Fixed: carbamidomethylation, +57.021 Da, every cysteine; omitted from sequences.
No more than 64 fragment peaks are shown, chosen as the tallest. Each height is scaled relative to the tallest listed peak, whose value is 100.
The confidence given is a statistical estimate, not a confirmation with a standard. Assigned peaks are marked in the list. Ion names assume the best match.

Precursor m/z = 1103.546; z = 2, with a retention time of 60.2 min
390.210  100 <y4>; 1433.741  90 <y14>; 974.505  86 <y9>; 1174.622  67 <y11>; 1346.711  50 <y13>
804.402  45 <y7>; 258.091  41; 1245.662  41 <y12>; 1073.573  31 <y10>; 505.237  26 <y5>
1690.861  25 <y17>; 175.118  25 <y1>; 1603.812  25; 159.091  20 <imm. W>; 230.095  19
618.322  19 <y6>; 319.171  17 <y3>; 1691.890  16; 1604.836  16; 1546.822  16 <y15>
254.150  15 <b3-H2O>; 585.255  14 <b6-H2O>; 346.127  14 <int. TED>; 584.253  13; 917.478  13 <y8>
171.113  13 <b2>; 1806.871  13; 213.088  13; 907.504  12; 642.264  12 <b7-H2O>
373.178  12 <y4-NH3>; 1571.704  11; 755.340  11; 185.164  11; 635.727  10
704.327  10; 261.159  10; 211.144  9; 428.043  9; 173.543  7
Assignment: VATEDSGLSTATVGLWIDAGSR (65%); or VATEDSGISTATVGLWIDAGSR (25%)
Observed mass: 2205.077 Da

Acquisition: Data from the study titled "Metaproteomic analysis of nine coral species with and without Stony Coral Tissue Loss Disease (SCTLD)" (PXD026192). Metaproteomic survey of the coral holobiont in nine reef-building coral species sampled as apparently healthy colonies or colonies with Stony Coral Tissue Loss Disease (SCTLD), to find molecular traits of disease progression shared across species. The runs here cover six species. The sample: organism: Dichocoenia stokesii; material: coral nubbin (tissue with skeleton). The protease here was trypsin. Data acquired on Orbitrap Fusion Lumos.